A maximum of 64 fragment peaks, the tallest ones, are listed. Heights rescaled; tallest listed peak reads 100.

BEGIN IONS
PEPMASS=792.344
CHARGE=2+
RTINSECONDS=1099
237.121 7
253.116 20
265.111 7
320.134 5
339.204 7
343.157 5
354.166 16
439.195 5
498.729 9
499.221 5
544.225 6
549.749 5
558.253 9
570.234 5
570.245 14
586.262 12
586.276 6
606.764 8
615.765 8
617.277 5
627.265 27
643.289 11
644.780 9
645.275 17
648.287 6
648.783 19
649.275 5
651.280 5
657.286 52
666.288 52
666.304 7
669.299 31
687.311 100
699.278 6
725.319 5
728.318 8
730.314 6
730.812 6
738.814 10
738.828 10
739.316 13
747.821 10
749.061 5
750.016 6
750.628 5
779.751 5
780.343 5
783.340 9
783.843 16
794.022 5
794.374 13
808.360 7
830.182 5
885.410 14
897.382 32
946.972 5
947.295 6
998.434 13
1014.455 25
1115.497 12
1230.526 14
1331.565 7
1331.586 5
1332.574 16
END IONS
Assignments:
m/z 687.311: b(6)
m/z 657.286: b(12)-H2O++
m/z 666.288: b(12)++
m/z 897.382: y(8)
m/z 669.299: b(6)-H2O
m/z 1014.455: b(9)
m/z 253.116: y(2)
m/z 645.275: PTETDT internal
m/z 354.166: y(3)
m/z 783.843: p-NH3++
m/z 570.245: y(5)
m/z 885.410: b(8)
m/z 1230.526: b(11)
m/z 739.316: b(13)-H2O++ 13C
m/z 998.434: y(9)
m/z 586.262: b(5)
m/z 1115.497: b(10)
m/z 747.821: b(13)++
m/z 738.814: b(13)-H2O++
m/z 783.340: p-H2O++
m/z 558.253: b(10)++
m/z 498.729: b(9)-H2O++
m/z 606.764: b(11)-H2O++
m/z 615.765: b(11)++
m/z 1331.565: b(12)
m/z 699.278: y(6)
m/z 544.225: PTETD internal
m/z 439.195: b(4)
Suggested sequence: AHTEFTPTETDTYA [very high, 99%]
Theoretical neutral mass: 1582.6787 Da
Matched intensity: 67%
Bonds covered: 9 of 13
Species: Mus musculus
Precursor neutral mass: 1582.673 Da

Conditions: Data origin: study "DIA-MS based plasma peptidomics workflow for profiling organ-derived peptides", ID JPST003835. Species: Mus musculus. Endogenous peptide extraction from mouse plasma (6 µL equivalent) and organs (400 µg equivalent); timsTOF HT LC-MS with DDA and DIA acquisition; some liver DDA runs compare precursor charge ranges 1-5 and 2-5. Recorded for this sample: material: kidney; extract: endogenous peptide extract. The peptides were analyzed without enzymatic digestion. Run on timsTOF HT.